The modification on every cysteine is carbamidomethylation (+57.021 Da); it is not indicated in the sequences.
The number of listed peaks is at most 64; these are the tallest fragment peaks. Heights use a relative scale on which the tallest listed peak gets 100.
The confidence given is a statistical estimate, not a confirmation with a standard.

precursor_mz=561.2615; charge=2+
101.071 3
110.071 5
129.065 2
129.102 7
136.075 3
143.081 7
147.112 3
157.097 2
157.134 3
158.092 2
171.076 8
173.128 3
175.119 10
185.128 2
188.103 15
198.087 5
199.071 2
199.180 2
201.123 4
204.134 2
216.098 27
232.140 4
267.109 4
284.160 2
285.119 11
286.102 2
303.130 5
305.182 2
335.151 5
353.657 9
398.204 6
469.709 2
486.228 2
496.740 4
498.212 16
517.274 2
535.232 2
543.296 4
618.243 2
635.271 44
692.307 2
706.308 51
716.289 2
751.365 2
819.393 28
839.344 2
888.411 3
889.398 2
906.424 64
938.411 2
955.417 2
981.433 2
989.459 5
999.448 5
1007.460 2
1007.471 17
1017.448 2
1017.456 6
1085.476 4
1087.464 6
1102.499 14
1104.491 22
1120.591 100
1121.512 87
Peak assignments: 110.071 (immonium H), 136.075 (immonium Y), 157.134 (internal LA-CO), 158.092 (y1-NH3), 173.128 (internal SL-CO), 175.119 (y1), 185.128 (internal LA), 188.103 (a2), 198.087 (b2-H2O), 199.071 (b2-NH3), 201.123 (internal SL), 216.098 (b2), 285.119 (b3-H2O), 286.102 (b3-NH3), 303.130 (b3), 335.151 (y2), 353.657 (y5^2), 398.204 (b4-H2O), 498.212 (y3), 618.243 (y4-NH3), 635.271 (y4), 706.308 (y5), 819.393 (y6), 888.411 (y7-H2O), 889.398 (y7-NH3), 906.424 (y7), 989.459 (y8-H2O), 1007.471 (y8), 1121.512 (p)
Best hit: NTSLAHYCR (0.99)
Modifications: only the fixed ones | Calculated mass: 1120.5084 Da | Precursor error: +0.1 ppm | Bonds covered: 8 of 8 | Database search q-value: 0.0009 | Peptide ends: one end was not made by the enzyme | Stretches of unproven order: none

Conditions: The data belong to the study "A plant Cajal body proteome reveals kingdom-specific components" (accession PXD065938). Species sampled: Nicotiana benthamiana. Proteins were subjected to digestion with trypsin. These are deconvoluted peaks, so an ion of higher charge, the precursor included, can appear at its 1+ m/z.